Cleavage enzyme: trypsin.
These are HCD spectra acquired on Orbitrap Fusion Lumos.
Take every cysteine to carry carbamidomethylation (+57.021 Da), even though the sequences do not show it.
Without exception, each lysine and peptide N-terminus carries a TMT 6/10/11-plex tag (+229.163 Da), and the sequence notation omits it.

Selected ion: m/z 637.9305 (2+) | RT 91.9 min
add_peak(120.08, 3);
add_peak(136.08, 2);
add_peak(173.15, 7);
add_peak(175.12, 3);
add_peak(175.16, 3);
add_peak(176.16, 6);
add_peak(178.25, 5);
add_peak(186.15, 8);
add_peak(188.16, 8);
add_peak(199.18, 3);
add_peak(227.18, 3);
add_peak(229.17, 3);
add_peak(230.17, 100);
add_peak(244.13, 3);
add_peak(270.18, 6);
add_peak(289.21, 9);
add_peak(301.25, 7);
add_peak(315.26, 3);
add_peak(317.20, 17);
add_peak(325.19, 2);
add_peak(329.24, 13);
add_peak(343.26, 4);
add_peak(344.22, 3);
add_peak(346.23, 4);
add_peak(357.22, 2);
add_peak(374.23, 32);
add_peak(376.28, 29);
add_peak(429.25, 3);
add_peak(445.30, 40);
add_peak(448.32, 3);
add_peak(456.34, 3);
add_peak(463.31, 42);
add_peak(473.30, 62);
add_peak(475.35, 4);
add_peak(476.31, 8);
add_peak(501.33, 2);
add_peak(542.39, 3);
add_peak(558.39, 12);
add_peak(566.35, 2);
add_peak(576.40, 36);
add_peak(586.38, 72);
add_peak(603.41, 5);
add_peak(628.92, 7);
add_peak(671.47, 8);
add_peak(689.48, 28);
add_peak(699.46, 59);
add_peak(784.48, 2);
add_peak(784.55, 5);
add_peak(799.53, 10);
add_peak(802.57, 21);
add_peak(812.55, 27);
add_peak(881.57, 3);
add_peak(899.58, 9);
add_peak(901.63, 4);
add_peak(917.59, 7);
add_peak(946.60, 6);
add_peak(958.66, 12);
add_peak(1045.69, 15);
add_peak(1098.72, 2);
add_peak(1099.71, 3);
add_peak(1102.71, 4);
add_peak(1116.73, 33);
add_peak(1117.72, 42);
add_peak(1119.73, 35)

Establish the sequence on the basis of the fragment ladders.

Precursor m/z 637.9305, charge 2+, neutral mass 1273.846 Da.

With water plus a proton (19.018) as the starting point, the y ladder from the C-terminus reads:
y1 376.28: +357.26 = K(+229.16)
y2 463.31: +87.03 = S
y3 576.40: +113.09 = L/I
y4 689.48: +113.08 = L/I
y5 802.57: +113.09 = L/I
y6 901.63: +99.06 = V
y7 958.66: +57.03 = G
Interval from the last y ion to the full peptide (MH+): 316.19 = S with the terminal +229.16

b ladder from the N-terminus, baseline proton = 1.007:
b1 317.20: +316.19 = S with the terminal +229.16
b2 374.23: +57.03 = G
b3 473.30: +99.07 = V
b4 586.38: +113.08 = L/I
b5 699.46: +113.08 = L/I
b6 812.55: +113.09 = L/I
b7 899.58: +87.03 = S
Remaining mass between the last b ion and MH+ - H2O: 357.26 = K(+229.16)

Assigned peptide SGVLLLSK, theoretical mass 1273.838 Da. Caveat: nothing in these steps tells L from I.

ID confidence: 0.99
Ion assignments:
376.28 y1
463.31 y2
576.40 y3
689.48 y4
802.57 y5
901.63 y6
958.66 y7
317.20 b1
374.23 b2
473.30 b3
586.38 b4
699.46 b5
812.55 b6
899.58 b7
558.39 y3-H2O
671.47 y4-H2O
784.55 y5-H2O
881.57 b7-H2O
289.21 a1
346.23 a2
445.30 a3
628.92 parent-H2O^2
199.18 int. LL-CO
227.18 int. LL
270.18 int. GVL
230.17 whole tag